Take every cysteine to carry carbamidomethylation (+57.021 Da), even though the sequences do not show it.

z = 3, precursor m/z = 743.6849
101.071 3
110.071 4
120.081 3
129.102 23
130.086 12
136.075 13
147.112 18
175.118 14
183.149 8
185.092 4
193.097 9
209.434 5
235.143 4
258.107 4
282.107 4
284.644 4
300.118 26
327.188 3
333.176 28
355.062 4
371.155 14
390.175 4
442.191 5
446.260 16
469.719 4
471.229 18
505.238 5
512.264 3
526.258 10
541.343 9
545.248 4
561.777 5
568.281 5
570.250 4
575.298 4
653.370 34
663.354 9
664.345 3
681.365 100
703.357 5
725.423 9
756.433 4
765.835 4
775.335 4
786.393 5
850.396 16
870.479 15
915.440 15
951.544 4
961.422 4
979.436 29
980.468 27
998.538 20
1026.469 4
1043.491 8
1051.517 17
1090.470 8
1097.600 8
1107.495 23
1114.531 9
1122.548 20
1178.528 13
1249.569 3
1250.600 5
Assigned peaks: 147.112 -> y(1)+, 333.176 -> y(3)+, 446.260 -> y(4)+, 575.298 -> y(5)+, 703.357 -> y(6)+, 850.396 -> y(7)+, 979.436 -> y(8)+, 1107.495 -> y(9)+, 1178.528 -> y(10)+, 1249.569 -> y(11)+, 471.229 -> b(4)+, 568.281 -> b(5)+, 284.644 -> b(5)++, 681.365 -> b(6)+, 980.468 -> b(9)+, 1051.517 -> b(10)+, 526.258 -> b(10)++, 1122.548 -> b(11)+, 561.777 -> b(11)++, 1250.600 -> b(12)+, 129.102 -> y(1)-H2O+, 130.086 -> y(1)-NH3+, 786.393 -> y(7)-CH4SO+, 915.440 -> y(8)-CH4SO+, 961.422 -> y(8)-H2O+, 1043.491 -> y(9)-CH4SO+, 1090.470 -> y(9)-NH3+, 545.248 -> y(9)-H2O++, 1114.531 -> y(10)-CH4SO+, 765.835 -> y(14)-H2O++, 663.354 -> b(6)-H2O+, 664.345 -> b(6)-NH3+, 653.370 -> a(6)+, 185.092 -> internal PS, 258.107 -> internal QE, 282.107 -> internal PSD-H2O, 300.118 -> internal PSD, 371.155 -> internal PSDA, 442.191 -> internal PSDAA, 570.250 -> internal PSDAAQ, 101.071 -> immonium Q
Best match: GRQEPIPSDAAQEM[Oxidation]QELGEK (0.99)
Monoisotopic mass: 2228.0379 Da; Precursor error: -2.3 ppm; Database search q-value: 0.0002; Protein: FYVE and coiled-coil domain-containing protein 1 (FYCO1, Q9BQS8); Position in protein: 387-406; Taxon: Homo sapiens; Observed mass: 2228.033 Da

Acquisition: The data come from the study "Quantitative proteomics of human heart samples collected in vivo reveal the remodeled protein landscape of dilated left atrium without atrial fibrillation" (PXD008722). Species sampled: Homo sapiens. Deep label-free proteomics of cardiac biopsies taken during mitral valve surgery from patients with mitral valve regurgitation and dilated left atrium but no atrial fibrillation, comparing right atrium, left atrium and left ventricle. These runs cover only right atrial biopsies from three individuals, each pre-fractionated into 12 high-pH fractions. The sample: material: right atrium biopsy; clinical group: mitral valve regurgitation; fraction: 2. For digestion, trypsin was used. Instrument = Q Exactive; fragmentation = HCD.